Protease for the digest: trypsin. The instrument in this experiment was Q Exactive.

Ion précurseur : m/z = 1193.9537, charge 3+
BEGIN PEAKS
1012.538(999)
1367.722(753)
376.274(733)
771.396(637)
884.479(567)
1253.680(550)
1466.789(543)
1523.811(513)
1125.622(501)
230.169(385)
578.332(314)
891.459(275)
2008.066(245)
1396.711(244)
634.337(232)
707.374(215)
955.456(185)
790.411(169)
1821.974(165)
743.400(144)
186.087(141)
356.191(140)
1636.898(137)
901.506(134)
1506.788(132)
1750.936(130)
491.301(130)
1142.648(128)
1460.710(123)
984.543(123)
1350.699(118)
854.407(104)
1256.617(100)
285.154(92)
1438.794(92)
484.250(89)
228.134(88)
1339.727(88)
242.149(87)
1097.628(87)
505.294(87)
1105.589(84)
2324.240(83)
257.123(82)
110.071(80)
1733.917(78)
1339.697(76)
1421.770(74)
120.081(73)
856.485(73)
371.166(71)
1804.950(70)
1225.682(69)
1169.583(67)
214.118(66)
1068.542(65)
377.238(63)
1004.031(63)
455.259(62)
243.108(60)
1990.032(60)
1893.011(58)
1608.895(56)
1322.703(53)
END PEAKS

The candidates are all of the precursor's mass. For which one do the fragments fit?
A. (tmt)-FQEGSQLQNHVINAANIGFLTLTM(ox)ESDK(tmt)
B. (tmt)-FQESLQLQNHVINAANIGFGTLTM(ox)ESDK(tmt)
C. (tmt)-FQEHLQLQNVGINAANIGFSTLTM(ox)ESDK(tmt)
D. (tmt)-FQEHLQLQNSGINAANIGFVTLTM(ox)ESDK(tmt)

C, peptide (tmt)-FQEHLQLQNVGINAANIGFSTLTM(ox)ESDK(tmt). Series b and y, matched ions: 11 for A, 11 for B, 27 for C and 17 for D.

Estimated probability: 99%
Fragment ions: 376.274 (y1 +K(tmt)), 491.301 (y2 +D), 578.332 (y3 +S), 707.374 (y4 +E), 854.407 (y5 +M(ox)), 955.456 (y6 +T), 1068.542 (y7 +L), 1169.583 (y8 +T), 1256.617 (y9 +S), 1460.710 (y11 +GF), 377.238 (b1 +(tmt)-F), 505.294 (b2 +Q), 634.337 (b3 +E), 771.396 (b4 +H), 884.479 (b5 +L), 1012.538 (b6 +Q), 1125.622 (b7 +L), 1253.680 (b8 +Q), 1367.722 (b9 +N), 1466.789 (b10 +V), 1523.811 (b11 +G), 1636.898 (b12 +I), 1750.936 (b13 +N), 1821.974 (b14 +A), 1893.011 (b15 +A), 1004.031 (b16^2 +N), 2324.240 (b19 +IGF), 790.411 (y5-64), 891.459 (y6-64), 1105.589 (y8-64), 1339.697 (y10-64), 1396.711 (y24-17^2), 1350.699 (b9-17), 1506.788 (b11-17), 1733.917 (b13-17), 1804.950 (b14-17), 1990.032 (b16-17), 743.400 (a4), 856.485 (a5), 984.543 (a6), 1097.628 (a7), 1225.682 (a8), 1339.727 (a9), 1438.794 (a10), 1608.895 (a12), 186.087 (int. NA), 214.118 (int. NV), 228.134 (int. IN), 242.149 (int. LQ), 243.108 (int. QN), 257.123 (int. NAA), 285.154 (int. GIN), 356.191 (int. LQN), 371.166 (int. NAAN), 455.259 (int. LQNV), 484.250 (int. QLQN), 110.071 (imm(H)), 120.081 (imm(F)), 230.169 (intact tag)